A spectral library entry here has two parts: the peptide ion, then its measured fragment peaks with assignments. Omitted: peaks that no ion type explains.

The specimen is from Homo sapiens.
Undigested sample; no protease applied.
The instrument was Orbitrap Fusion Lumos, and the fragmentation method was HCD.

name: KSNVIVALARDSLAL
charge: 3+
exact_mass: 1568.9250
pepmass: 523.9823
mz_values: [132.102, 203.139, 429.246, 526.831, 542.333, 584.348, 618.859, 627.862, 641.400, 675.398, 684.405, 712.437, 719.924, 727.411, 745.418, 858.500, 929.548, 1010.599]
intensity_values: [1.000, 0.488, 0.277, 0.115, 0.282, 0.131, 0.177, 0.681, 0.291, 0.210, 0.796, 0.185, 0.577, 0.191, 0.194, 0.182, 0.213, 0.183]
ion: ["y(1)+", "y(2)+", "b(4)+", "b(10)++", "b(5)+", "b(11)++", "b(12)-H2O++", "b(12)++", "b(6)+", "b(13)-H2O++", "b(13)++", "b(7)+", "b(14)++", "y(7)-H2O+", "y(7)+", "y(8)+", "y(9)+", "y(10)-H2O+"]
P(correct): 99%

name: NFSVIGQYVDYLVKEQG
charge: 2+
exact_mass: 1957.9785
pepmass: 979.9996
mz_values: [120.081, 136.076, 159.113, 169.097, 186.087, 187.071, 187.107, 204.098, 228.170, 234.123, 245.092, 262.118, 331.140, 332.124, 349.150, 357.214, 392.181, 430.208, 448.218, 461.235, 491.249, 560.304, 673.387, 836.453, 951.473, 952.482, 1050.549, 1051.549, 1195.595, 1213.615, 1398.687, 1511.771]
intensity_values: [0.294, 0.208, 0.040, 0.039, 0.129, 0.074, 0.075, 0.075, 0.078, 0.490, 0.108, 0.712, 1.000, 0.051, 0.251, 0.039, 0.105, 0.553, 0.132, 0.552, 0.128, 0.206, 0.086, 0.080, 0.100, 0.106, 0.071, 0.087, 0.140, 0.137, 0.259, 0.125]
ion: ["Imm-F", "Imm-Y", "internal-SV-CO", "internal-SV-H2O", "y(2)-H2O+", "y(2)-NH3+", "internal-SV", "y(2)+", "internal-VK", "a(2)+", "b(2)-NH3+", "b(2)+", "b(3)-H2O+", "b(3)-NH3+", "b(3)+", "internal-VKE", "internal-DYL", "b(4)-H2O+", "b(4)+", "y(4)+", "internal-VDYL", "y(5)+", "y(6)+", "y(7)+", "y(8)+", "y(8)+ iso1", "y(9)+", "y(9)+ iso1", "y(10)-H2O+", "y(10)+", "y(12)+", "y(13)+"]
P(correct): 99%